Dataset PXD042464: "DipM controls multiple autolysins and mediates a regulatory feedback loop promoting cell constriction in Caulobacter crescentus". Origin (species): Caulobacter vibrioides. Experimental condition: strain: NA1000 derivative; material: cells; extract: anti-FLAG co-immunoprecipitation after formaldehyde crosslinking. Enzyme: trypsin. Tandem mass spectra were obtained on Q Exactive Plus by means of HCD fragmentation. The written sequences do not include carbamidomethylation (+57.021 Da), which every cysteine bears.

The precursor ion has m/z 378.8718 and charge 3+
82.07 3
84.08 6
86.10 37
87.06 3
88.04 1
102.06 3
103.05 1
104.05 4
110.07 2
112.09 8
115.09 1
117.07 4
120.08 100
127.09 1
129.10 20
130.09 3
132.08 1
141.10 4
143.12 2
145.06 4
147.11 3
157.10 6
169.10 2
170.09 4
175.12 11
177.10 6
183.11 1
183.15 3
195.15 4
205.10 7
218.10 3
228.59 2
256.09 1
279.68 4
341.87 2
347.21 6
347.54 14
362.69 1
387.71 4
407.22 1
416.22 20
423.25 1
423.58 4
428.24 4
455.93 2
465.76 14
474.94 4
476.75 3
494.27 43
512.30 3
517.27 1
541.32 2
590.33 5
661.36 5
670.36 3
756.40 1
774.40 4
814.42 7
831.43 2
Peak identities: 86.10 imm L/I, 87.06 imm N, 102.06 imm E, 112.09 imm R-NH3, 117.07 int GS-CO, 120.08 imm F, 129.10 int GV-CO, 145.06 int GS, 157.10 int GV, 175.12 y1, 177.10 a2, 205.10 b2, 279.68 y4^2, 387.71 y6^2, 407.22 y7-H2O^2, 416.22 y7^2, 428.24 y3-NH3, 465.76 y8^2, 494.27 y9^2, 541.32 y4-NH3, 670.36 y5-NH3, 814.42 y7-NH3
First choice: FGVGSEINRR (almost certain)
Chemical formula: C48H79N17O15 | Calculated mass: 1133.5942 Da | Precursor error: -0.5 ppm | Backbone bonds with an ion: 6 of 9 | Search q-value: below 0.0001 | Protein: Molybdopterin-guanine dinucleotide biosynthesis protein A (CCNA_02098, A0A0H3C9I1) | Residues: 118-127